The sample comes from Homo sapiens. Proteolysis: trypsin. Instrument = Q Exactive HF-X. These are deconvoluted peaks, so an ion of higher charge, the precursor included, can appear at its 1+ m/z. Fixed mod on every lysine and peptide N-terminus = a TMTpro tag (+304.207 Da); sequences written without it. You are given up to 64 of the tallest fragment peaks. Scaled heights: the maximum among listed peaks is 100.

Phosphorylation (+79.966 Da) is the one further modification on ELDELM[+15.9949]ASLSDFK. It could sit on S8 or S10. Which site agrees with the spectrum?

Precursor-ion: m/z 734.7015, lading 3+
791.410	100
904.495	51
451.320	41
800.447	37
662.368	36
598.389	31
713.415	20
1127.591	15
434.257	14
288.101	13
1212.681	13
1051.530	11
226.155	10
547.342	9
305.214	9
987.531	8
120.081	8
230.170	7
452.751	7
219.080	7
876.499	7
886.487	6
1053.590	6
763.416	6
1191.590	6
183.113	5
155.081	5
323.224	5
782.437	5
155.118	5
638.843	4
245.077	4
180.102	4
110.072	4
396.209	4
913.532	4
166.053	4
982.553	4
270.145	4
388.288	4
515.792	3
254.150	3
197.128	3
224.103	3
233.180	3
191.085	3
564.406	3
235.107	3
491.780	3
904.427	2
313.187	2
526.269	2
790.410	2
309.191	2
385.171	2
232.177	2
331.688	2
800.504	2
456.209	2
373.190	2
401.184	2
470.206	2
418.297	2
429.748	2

The evidence from y4 at 800.447 and y5 at 913.532 fits S8 and not S10. S8 bears the modification, and the peptide is ELDELM[+15.9949]AS[+79.9663]LSDFK.

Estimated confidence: near certain, 99%
Marked peaks:
mz,ion
120.081,immonium F
191.085,int(M[+15.9949]A-CO)
219.080,int(M[+15.9949]A)
245.077,int(DE)
305.214,cleaved tag
434.257,b1
451.320,y1
491.780,y6-H3PO4^2
547.342,b2
598.389,y2
662.368,b3
713.415,y3
763.416,a4
782.437,y4-H2O
791.410,b4
800.447,y4
876.499,a5
886.487,b5-H2O
904.495,b5
913.532,y5
982.553,y6-H3PO4
987.531,b6-CH4SO
1051.530,b6
1053.590,y7-H3PO4
1191.590,b8-H3PO4